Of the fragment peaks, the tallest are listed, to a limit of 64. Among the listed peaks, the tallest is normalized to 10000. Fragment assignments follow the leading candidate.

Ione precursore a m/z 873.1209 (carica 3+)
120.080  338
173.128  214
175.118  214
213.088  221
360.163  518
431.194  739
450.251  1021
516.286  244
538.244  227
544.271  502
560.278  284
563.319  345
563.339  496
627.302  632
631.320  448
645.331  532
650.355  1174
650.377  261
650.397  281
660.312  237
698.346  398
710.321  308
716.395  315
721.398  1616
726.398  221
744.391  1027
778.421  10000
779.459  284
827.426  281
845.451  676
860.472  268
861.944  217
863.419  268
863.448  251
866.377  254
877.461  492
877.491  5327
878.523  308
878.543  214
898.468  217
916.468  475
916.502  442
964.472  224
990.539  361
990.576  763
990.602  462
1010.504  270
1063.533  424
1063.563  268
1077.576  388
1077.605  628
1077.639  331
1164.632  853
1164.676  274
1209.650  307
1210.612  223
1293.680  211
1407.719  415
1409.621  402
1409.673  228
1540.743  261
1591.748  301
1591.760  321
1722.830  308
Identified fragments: 175.118: y1, 450.251: y3, 563.339: y4, 650.355: y5, 721.398: y6, 778.421: y7, 877.491: y8, 990.576: y9, 1077.605: y10, 1164.632: y11, 1293.680: y12, 1407.719: y13, 560.278: b5, 631.320: b6, 744.391: b7, 845.451: b8, 916.468: b9, 1063.533: b10, 1210.612: b11, 1540.743: b14, 860.472: y8-NH3, 827.426: b8-H2O, 898.468: b9-H2O, 1722.830: b16-H2O, 173.128: a2, 716.395: a7, 213.088: int(PD), 431.194: int(PDFA), 120.080: immonium F
Rank 1: VTPDFALTAFFNESSIVGASIFQR
Chance of being right: 99%
Monoisotopic mass: 2616.3224 Da
Explained intensity: 72%
Bonds covered: 18 of 23
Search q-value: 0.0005
Protein match: Voltage-dependent anion-selective channel (A0A0K0EJG1)
Position in protein: 174-197
Protein's organism: Strongyloides stercoralis
Residues whose order the peaks leave open: V1-F5, F22-Q23

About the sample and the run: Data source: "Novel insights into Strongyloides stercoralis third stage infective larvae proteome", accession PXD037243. organism=Strongyloides stercoralis. Recorded for this sample: material: infective third-stage larvae (iL3); time: 3 days agar plate culture; extract: RapiGest SF in TEAB lysate, tryptic digest. Digestion was done with trypsin. Run on TripleTOF 5600.